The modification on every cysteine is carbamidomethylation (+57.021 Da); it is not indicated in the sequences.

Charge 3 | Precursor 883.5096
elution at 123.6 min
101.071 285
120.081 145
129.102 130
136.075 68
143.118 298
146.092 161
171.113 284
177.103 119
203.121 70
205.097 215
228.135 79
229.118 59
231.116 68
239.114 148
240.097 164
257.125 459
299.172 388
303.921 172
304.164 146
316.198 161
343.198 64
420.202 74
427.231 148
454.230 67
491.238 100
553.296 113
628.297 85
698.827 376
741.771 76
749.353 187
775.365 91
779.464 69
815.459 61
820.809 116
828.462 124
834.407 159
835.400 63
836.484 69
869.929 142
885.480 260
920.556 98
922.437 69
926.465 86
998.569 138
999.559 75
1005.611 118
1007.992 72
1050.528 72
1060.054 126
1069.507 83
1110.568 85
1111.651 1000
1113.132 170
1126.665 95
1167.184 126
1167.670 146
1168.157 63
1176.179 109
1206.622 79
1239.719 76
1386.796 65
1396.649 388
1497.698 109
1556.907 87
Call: AVQQPDGLAVLGIFLKIGPASQGLQK, 0.90
Modified residues: none
Molecular formula: C121H202N32O34
Calculated monoisotopic mass: 2647.5061 Da
Precursor error: +0.3 ppm
Bonds covered: 10 of 25
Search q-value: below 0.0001
Protein match: Carbonic anhydrase 2 (Ca2, P00920)
Position in protein: 133-158
Taxon: Mus musculus
Explained peaks: 828.462 is y8; 885.480 is y9; 998.569 is y10; 1126.665 is y11; 1556.907 is y15; 920.556 is y18^2; 1005.611 is y20^2; 1111.651 is y22^2; 171.113 is b2; 299.172 is b3; 427.231 is b4; 129.102 is y1-H2O; 143.118 is a2; 454.230 is internal PDGLA; 553.296 is internal PDGLAV; 101.071 is imm(Q); 120.081 is imm(F)

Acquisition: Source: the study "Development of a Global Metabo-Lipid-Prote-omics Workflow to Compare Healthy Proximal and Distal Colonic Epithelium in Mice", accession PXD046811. The sample comes from Mus musculus. Sample details: genotype: wild type; health: healthy. Cleavage enzyme: trypsin. Spectra were recorded on Q Exactive HF-X using HCD fragmentation.